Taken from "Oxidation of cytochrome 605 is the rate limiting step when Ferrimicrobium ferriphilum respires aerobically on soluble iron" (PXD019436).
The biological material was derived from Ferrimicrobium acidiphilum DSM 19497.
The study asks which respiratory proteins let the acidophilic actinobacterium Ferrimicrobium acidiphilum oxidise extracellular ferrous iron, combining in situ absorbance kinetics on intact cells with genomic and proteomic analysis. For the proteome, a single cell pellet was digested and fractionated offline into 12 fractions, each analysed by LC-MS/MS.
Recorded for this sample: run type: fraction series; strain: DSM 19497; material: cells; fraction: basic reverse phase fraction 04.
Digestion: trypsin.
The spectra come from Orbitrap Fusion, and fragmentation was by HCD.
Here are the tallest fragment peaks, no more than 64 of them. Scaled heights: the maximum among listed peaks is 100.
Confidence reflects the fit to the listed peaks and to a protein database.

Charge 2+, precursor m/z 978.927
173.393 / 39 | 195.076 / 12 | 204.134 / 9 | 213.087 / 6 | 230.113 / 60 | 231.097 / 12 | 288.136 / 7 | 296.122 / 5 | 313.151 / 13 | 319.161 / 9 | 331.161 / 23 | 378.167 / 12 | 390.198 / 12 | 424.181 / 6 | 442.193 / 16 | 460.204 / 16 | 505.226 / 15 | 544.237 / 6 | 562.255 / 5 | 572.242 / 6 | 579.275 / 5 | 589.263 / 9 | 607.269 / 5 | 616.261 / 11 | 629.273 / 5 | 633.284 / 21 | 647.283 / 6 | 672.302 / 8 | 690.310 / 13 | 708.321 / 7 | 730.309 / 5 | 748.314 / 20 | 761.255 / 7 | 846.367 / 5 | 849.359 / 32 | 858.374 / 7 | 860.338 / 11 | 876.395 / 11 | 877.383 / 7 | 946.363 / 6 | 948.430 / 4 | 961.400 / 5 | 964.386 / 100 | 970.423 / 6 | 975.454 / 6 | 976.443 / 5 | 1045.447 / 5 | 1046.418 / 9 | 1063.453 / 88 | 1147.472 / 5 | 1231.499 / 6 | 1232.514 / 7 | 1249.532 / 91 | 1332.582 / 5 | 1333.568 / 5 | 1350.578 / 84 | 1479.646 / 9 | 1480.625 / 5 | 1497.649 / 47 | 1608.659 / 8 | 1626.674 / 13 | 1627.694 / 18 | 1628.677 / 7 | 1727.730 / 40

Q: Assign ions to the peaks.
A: [(204.134, "y2+ +GK"), (319.161, "y3+ +D"), (390.198, "y4+ +A"), (505.226, "y5+ +D"), (633.284, "y6+ +Q"), (748.314, "y7+ +D"), (849.359, "y8+ +T"), (964.386, "y9+ +D"), (1063.453, "y10+ +V"), (1249.532, "y11+ +W"), (1350.578, "y12+ +T"), (1497.649, "y13+ +F"), (1727.730, "y15+ +TE"), (230.113, "b2+ +TQ"), (331.161, "b3+ +T"), (460.204, "b4+ +E"), (607.269, "b5+ +F"), (708.321, "b6+ +T"), (616.261, "y6-NH3+"), (1045.447, "y10-H2O+"), (1046.418, "y10-NH3+"), (1232.514, "y11-NH3+"), (1332.582, "y12-H2O+"), (1479.646, "y13-H2O+"), (1480.625, "y13-NH3+"), (213.087, "b2-NH3+"), (313.151, "b3-H2O+"), (442.193, "b4-H2O+"), (589.263, "b5-H2O+"), (690.310, "b6-H2O+"), (876.395, "b7-H2O+"), (975.454, "b8-H2O+"), (976.443, "b8-NH3+"), (579.275, "a5+"), (231.097, "TE internal"), (288.136, "TW internal"), (378.167, "TEF internal")]

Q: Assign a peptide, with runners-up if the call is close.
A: TQTEFTWVDTDQDADGK
Confidence: 0.99